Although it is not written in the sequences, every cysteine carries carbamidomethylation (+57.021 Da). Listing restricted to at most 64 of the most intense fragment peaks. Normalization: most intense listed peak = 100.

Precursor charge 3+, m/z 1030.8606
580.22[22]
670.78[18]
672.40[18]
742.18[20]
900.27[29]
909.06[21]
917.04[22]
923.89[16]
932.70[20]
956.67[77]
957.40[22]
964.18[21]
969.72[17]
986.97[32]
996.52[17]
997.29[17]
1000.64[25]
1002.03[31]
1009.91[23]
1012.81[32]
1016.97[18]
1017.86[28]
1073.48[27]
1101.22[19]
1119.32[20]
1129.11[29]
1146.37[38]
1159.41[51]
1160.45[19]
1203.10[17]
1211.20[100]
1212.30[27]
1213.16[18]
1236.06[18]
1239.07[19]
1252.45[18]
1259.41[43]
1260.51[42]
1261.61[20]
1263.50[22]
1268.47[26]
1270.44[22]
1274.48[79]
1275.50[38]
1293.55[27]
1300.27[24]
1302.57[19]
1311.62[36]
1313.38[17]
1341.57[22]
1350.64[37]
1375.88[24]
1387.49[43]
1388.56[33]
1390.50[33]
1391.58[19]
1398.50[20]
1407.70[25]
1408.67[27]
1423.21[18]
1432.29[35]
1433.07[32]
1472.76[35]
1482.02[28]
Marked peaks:
742.18  y6
900.27  y8 +SA
1159.41  y11 +SGD
580.22  y11^2
1274.48  y12 +D
1387.49  y13 +L
1211.20  y22^2
1311.62  y24^2 +TV
1432.29  y26^2 +LE
1482.02  y27^2 +V
1146.37  b10
1259.41  b11 +I
1390.50  b12 +M
909.06  b16^2
1009.91  b18^2 +DS
1300.27  b24^2
1350.64  b25^2 +T
1472.76  b27^2 +LM
997.29  y9-18
957.40  b17-18^2
1341.57  b25-18^2
1160.45  y11+i
1275.50  y12+i
1388.56  y13+i
1391.58  b12+i
Proposed sequence: KVLETVFDDVIMVDVLDSGDSAHLTLMK [99%]
Theoretical neutral mass: 3089.5665 Da | Error: -2.1 ppm | Cleavages seen: 16 of 27 | Residues the ladder does not order: L3-E4, T5-V6, F7-V10, V13-V15, G19-D20, S21-A22, H23-L24, L26-M27

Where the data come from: Cleavage enzyme: trypsin. The peptide ions were fragmented by CID. Expect fragment mass errors of up to 0.5 m/z.